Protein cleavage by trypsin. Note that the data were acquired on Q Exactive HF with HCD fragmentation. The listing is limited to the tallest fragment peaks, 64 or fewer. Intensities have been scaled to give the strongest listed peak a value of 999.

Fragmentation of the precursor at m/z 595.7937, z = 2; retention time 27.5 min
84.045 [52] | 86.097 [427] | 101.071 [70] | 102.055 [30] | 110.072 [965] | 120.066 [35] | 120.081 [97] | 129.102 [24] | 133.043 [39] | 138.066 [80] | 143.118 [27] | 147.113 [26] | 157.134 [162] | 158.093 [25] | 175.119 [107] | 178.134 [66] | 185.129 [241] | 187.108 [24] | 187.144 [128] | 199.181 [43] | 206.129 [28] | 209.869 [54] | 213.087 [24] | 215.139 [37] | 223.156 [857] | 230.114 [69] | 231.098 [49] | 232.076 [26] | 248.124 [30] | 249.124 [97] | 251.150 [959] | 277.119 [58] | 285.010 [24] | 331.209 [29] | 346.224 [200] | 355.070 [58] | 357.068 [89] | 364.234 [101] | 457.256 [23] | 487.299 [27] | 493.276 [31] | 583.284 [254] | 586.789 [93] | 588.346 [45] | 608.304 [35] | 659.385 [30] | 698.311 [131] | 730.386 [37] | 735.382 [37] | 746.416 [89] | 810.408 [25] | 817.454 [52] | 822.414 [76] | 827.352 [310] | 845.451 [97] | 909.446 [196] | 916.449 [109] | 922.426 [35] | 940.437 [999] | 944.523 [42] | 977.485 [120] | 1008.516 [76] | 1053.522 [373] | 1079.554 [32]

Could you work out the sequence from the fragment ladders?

Given a precursor m/z of 595.7937 and a charge of 2+, the neutral mass equals 1189.573 Da.

Series: y; read from: C-terminus; start: water plus a proton (19.018):
y1 175.119: +156.101 = R
y ion 583.284: +408.165 = residues not identified by this step
y ion 698.311: +115.027 = D
y ion 827.352: +129.041 = E
y ion 940.437: +113.085 = L/I
y ion 1053.522: +113.085 = L/I
Step from the final y ion to the whole peptide (MH+): 137.06 = H

The b ions, taken from the N-terminus, build up from a proton (1.007):
b2 251.150: +250.143 = possibly H + L/I
b3 364.234: +113.084 = L/I
b4 493.276: +129.042 = E
b5 608.304: +115.028 = D

From these steps alone: HLLED[408.165]R. Read L as L or I.

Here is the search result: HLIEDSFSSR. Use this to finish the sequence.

408.165 Da is SFSS, whose residues add up to 408.164.
Calculated mass 1189.573 Da; observed 1189.573 Da.

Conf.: 99%
Fragment assignments: y1 175.12, y5 583.28, y6 698.31, y7 827.35, y8 940.44, y9 1053.52, b2 251.15, b3 364.23, b4 493.28, b5 608.30, y1-NH3 158.09, y8-H2O 922.43, b3-H2O 346.22, a2 223.16, precursor-H2O(2+) 586.79, E-H2O immonium 84.05, L/I immonium 86.10, E immonium 102.06, H immonium 110.07, F immonium 120.08